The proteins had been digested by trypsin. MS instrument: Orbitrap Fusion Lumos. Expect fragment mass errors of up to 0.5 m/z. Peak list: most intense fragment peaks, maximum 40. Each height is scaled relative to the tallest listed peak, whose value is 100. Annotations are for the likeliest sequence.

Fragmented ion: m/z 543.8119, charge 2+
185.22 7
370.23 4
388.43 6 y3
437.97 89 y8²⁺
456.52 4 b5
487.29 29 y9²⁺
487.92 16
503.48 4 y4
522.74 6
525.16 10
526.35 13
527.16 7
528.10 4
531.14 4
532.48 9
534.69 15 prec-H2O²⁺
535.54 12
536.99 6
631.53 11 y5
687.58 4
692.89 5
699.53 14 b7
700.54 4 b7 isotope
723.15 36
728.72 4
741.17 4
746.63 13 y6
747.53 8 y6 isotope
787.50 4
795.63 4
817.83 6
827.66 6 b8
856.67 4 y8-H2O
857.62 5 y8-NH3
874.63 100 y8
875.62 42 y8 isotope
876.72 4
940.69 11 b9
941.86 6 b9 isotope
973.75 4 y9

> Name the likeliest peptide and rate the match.
IVGADKDQLK (prob. 99%)

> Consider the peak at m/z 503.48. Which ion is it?
The ion observed at m/z 503.48 is y4. It represents the last 4 residues (DQLK), charge 1+.

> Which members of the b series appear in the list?
b5, b7, b8 and b9.